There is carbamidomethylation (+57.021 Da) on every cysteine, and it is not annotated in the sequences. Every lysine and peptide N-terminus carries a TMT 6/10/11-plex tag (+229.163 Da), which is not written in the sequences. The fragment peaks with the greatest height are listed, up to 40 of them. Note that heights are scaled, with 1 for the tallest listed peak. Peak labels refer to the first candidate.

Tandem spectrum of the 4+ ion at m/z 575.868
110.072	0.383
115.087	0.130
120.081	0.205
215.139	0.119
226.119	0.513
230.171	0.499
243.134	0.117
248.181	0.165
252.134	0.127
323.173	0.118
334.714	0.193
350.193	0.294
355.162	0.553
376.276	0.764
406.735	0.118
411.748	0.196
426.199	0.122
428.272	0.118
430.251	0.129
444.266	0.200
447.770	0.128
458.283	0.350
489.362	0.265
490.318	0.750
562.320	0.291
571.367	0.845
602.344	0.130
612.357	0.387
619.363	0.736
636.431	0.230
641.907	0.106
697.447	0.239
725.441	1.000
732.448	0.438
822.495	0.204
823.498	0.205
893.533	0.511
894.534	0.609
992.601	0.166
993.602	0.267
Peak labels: y1 +K 376.276, y2 +L 489.362, y3 +F 636.431, b3 +FGQ 562.320, b4²⁺ +H 350.193, b5²⁺ +L 406.735, b7²⁺ +IK 641.907, b7³⁺ 428.272, b9-NH3²⁺ 725.441, parent-H2O⁴⁺ 571.367, imm H 110.072, imm F 120.081, tag ion 230.171
First choice: FGQHLIKPSVVFLK (99%)
Formula: C103[13C]12H185N22[15N]3O23; Matched intensity: 40%; Backbone bonds with an ion: 7 of 13; Protein: Bis(5'-adenosyl)-triphosphatase (Fhit, Q9JIX3); Measured neutral mass: 2299.443 Da
Another precursor seems to contribute: IDIPPGAVLENK (3+), giving b2 458.283, y2 490.318, y3 619.363, y4 732.448, b6 822.495, b7 893.533, b8 992.601

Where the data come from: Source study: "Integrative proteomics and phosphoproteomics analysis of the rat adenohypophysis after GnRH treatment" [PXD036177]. Material from Rattus norvegicus was analysed. Sample details: material: adenohypophysis; multiplexed conditions: negative control and GnRH (gonadorelin) treated. The peptides come from proteins digested with trypsin. Run on Q Exactive HF, fragmented with HCD.